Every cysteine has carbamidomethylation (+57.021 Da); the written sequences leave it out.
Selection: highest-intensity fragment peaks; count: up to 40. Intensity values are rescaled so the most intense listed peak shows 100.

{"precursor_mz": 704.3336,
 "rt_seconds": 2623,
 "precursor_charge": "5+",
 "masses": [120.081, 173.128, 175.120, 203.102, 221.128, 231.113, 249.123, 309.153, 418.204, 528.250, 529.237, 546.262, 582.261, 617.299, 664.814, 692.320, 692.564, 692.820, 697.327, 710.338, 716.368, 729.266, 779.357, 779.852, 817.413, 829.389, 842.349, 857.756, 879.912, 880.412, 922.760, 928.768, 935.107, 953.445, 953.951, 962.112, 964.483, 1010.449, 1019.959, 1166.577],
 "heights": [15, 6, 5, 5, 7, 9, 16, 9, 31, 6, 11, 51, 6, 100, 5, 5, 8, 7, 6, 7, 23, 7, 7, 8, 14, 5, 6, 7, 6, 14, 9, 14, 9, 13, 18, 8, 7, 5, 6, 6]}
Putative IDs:
* EFMDHSISPFMRKGMAGDWKTTFTVAQNER - 0.90
Mods: none | Chemical formula: C154H233N43O46S3 | Monoisotopic mass: 3516.6377 Da | Matched intensity: 64% | Cleavages seen: 9 of 29 | Observed mass: 3516.632 Da
Annotation:
imm(F) 120.081
y1 175.120
int. TT 203.102
a2 249.123
y5(2+) 309.153
y3 418.204
y4-H2O 528.250
y4-NH3 529.237
y4 546.262
y5 617.299
y6 716.368
b6-H2O 729.266
y7 817.413
b7-H2O 842.349
y22(3+) 857.756
y8 964.483
b18-H2O(2+) 1010.449
y10 1166.577

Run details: Organism of origin: Homo sapiens. Tandem mass spectra were obtained by HCD.